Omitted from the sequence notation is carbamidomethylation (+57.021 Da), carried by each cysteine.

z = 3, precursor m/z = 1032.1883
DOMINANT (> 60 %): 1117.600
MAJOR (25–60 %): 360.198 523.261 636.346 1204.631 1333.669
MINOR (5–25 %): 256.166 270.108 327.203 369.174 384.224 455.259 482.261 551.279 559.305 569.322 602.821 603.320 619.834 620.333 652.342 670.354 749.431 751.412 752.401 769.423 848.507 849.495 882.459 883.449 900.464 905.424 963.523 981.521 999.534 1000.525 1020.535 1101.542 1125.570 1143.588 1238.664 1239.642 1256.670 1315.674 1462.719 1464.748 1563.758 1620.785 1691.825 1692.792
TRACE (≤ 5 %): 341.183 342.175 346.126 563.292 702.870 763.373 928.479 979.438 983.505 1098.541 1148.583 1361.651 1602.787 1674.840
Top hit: ALAAGANTVMVGSLFAGTEESPGDVILYQGR (confidence 0.99)
Explained intensity: 82%
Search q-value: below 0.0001
From protein: Inosine-5'-monophosphate dehydrogenase (guaB, A0AAE6G7N4)
Precursor neutral mass: 3093.543 Da
Assignments:
b3: 256.166
PGD internal: 270.108
b4: 327.203
EES internal: 346.126
y3: 360.198
PGDV internal: 369.174
b5: 384.224
b6: 455.259
y8++: 482.261
y4: 523.261
y10++: 559.305
y11++: 602.821
y11++ isotope: 603.320
y5: 636.346
b8-H2O: 652.342
b8: 670.354
y6: 749.431
b9-H2O: 751.412
b9-NH3: 752.401
b9: 769.423
y7: 848.507
b10-H2O: 882.459
b10: 900.464
y8: 963.523
b11-H2O: 981.521
b11: 999.534
y9: 1020.535
y10: 1117.600
b13-H2O: 1125.570
b13: 1143.588
y11: 1204.631
b14-H2O: 1238.664
b14-NH3: 1239.642
b14: 1256.670
y12-H2O: 1315.674
y12: 1333.669
y13: 1462.719
y14: 1563.758
y15-H2O: 1602.787
y15: 1620.785
y16: 1691.825

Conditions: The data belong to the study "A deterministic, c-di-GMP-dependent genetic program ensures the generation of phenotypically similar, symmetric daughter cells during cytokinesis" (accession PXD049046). The sample material stems from Myxococcus xanthus. Conditions of this sample: material: cells; treatment: biotin 100 µM and cephalexin 35 µg/ml; time: 4 h; medium: 1% CTT liquid medium; extract: streptavidin enrichment of biotinylated proteins, on-bead tryptic digest. The peptides result from digestion with trypsin. Fragmentation by HCD; spectra measured on Orbitrap Exploris 480.